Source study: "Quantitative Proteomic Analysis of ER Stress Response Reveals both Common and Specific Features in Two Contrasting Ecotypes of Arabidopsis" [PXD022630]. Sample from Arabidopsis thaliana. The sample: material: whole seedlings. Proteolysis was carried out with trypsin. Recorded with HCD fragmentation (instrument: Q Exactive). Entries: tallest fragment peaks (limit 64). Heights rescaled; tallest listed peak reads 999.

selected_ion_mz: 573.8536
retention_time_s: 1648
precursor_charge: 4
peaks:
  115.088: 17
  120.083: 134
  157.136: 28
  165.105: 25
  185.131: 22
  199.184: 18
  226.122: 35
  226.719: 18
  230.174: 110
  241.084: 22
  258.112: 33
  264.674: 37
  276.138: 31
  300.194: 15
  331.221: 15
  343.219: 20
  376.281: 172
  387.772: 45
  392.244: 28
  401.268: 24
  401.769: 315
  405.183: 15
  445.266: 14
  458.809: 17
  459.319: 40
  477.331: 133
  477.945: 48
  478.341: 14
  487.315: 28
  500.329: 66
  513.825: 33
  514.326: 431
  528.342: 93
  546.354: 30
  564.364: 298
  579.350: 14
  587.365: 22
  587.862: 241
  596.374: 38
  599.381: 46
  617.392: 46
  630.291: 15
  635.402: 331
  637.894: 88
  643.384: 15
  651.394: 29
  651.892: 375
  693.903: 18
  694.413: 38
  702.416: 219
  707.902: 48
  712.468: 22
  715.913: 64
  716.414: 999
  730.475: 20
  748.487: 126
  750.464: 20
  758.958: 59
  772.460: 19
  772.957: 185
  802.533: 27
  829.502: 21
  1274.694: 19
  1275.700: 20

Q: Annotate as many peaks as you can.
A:
120.083 → immonium F
157.136 → internal-IA-28
185.131 → internal-IA
226.122 → internal-PQ
230.174 → tag ion
258.112 → internal-QE
276.138 → internal-QF
331.221 → b1
376.281 → y1
401.769 → b3^2+
405.183 → internal-FQE
445.266 → b2
459.319 → y2-18
477.331 → y2
478.341 → y2 isotope
514.326 → b5^2+
546.354 → y3-18
564.364 → y3
579.350 → b6-17^2+
587.862 → b6^2+
617.392 → y4-18
630.291 → internal-PQFQE
635.402 → y4
643.384 → b7-17^2+
651.892 → b7^2+
707.902 → b8-17^2+
716.414 → b8^2+
730.475 → y5-18
748.487 → y5
772.957 → b9^2+
802.533 → b3
829.502 → b10^2+

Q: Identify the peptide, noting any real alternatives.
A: [TMT6plex]-TNK[TMT6plex]PQFQEIIASTK[TMT6plex] (0.99)

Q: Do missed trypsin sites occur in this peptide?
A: Missed cleavages: none.

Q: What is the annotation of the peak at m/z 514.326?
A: Identity of m/z 514.326: b5^2+ - the first 5 residues (TNKPQ), charge 2+.

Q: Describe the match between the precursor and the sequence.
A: The theoretical m/z is 573.8437, which gives an error of +17.2 ppm.

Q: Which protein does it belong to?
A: ATP synthase subunit alpha, chloroplastic (atpA, P56757), residues 467 to 480.